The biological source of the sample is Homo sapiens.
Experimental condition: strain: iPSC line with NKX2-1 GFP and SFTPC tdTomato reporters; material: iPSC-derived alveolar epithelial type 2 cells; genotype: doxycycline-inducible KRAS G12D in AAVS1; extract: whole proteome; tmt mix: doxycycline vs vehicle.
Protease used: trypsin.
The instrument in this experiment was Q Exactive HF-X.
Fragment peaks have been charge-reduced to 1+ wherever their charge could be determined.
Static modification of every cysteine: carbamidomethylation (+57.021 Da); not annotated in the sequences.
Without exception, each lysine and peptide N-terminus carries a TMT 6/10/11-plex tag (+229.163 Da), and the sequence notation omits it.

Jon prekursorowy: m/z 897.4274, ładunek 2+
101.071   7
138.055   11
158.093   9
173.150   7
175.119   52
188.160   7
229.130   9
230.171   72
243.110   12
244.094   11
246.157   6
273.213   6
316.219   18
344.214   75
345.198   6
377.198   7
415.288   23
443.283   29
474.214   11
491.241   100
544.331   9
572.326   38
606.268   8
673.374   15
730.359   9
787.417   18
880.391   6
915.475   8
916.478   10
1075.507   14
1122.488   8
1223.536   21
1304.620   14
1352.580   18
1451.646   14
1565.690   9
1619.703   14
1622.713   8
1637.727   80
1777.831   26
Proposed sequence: NVETNQCLDNMAR
Confidence: 99%
Modified residues: only the fixed ones | Chemical formula: C68[13C]4H121N22[15N]O26S2 | Cleavages seen: 12 of 12 | Source protein: Polypeptide N-acetylgalactosaminyltransferase 1 (GALNT1, Q10472) | Protein positions: 436-448 | Species: Homo sapiens | Measured neutral mass: 1792.840 Da | Order taken from the database: none
Peaks accounted for: {"101.071": "imm(Q)", "158.093": "y1-NH3", "175.119": "y1", "229.130": "y2-NH3", "230.171": "tag ion", "243.110": "int NQ", "246.157": "y2", "316.219": "a1", "344.214": "b1", "377.198": "y3", "415.288": "a2", "443.283": "b2", "474.214": "y4-NH3", "491.241": "y4", "544.331": "a3", "572.326": "b3", "606.268": "y5", "673.374": "b4", "787.417": "b5", "915.475": "b6", "916.478": "b6 iso1", "1075.507": "b7"}